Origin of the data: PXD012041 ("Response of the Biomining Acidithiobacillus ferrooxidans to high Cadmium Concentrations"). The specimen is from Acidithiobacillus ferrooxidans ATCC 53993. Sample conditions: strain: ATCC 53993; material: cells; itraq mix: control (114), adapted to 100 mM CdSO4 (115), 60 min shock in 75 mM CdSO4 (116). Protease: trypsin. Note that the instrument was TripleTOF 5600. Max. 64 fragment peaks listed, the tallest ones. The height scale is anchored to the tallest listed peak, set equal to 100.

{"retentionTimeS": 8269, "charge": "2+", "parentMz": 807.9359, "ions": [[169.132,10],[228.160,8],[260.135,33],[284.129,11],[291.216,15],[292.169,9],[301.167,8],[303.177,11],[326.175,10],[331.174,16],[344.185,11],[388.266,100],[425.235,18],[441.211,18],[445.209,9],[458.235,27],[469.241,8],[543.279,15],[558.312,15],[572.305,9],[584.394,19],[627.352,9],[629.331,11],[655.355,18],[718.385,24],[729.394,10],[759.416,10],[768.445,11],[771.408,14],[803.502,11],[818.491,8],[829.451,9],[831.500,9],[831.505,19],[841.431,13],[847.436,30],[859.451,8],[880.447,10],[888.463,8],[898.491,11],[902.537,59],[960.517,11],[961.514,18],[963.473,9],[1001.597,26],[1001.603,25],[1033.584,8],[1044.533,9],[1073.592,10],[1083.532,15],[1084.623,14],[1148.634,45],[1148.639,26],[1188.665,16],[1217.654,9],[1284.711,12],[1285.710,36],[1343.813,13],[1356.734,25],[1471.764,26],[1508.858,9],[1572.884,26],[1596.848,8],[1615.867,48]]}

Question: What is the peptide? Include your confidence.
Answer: {"[iTRAQ4plex]-DAPNLLEFLPADR": "very high"}

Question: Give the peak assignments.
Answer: 458.235 y4, 718.385 y6, 847.436 y7, 960.517 y8, 1073.592 y9, 1284.711 y11, 260.135 b1, 331.174 b2, 655.355 b5, 768.445 b6, 1044.533 b8, 441.211 y4-NH3, 880.447 b7-NH3, 303.177 a2

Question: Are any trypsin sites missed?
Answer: No missed sites.

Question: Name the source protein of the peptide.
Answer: Thiazole synthase (thiG, B5ENK9), residues 56 to 68.

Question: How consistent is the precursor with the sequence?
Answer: A theoretical m/z of 807.9340 puts the error at +2.3 ppm.

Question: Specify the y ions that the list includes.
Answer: y4, y6, y7, y8, y9 and y11.